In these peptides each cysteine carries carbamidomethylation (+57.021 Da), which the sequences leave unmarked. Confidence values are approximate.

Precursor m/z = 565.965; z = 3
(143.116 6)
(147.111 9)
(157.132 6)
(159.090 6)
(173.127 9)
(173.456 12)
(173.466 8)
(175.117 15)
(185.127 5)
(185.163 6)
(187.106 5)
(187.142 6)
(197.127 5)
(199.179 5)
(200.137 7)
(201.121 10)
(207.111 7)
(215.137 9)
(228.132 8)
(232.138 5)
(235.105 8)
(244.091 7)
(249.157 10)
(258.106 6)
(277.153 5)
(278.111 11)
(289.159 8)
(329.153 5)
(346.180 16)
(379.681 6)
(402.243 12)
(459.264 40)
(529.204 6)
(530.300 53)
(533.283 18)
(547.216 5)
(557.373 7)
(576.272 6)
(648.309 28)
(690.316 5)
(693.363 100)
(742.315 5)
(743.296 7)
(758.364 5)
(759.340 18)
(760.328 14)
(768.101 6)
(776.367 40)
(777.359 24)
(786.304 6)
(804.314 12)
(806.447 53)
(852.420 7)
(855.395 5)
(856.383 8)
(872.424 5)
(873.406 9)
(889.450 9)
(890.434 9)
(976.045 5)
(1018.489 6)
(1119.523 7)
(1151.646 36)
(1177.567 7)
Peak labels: 175.117 y1 +R | 232.138 y2 +G | 346.180 y3 +N | 459.264 y4 +L | 530.300 y5 +A | 693.363 y6 +Y | 806.447 y7 +I | 278.111 b2 +YN | 576.272 b5 +LNA | 690.316 b6 +N | 890.434 b8 +SI | 329.153 y3-NH3 | 759.340 b7-H2O | 872.424 b8-H2O | 873.406 b8-NH3 | 157.132 int AL-CO | 173.127 int SI-CO | 185.127 int AL | 200.137 int NL-CO | 201.121 int SI | 207.111 int YA-CO | 228.132 int NL | 235.105 int YA | 249.157 int IY-CO | 277.153 int IY
Peptide: YNLNANSIIYALNGR (firm, 99%)
Molecular formula: C75H118N22O23
Matched intensity: 52%
Bonds covered: 10 of 14
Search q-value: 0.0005
Observed mass: 1694.873 Da
Order not fixed by the main ion series: Y1-N2, L3-A5, S7-I8

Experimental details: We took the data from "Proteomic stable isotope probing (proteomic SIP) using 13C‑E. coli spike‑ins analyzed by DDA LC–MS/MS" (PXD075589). Sample details: organism: mouse gut microbiome with Escherichia coli spike-in; material: feces peptides spiked with E. coli peptides; treatment: 13C-labeled E. coli peptide spike-in; dose: 50 atom% 13C. Enzymatic digestion was performed using trypsin. Mass spectrometer Orbitrap Fusion, fragmentation HCD.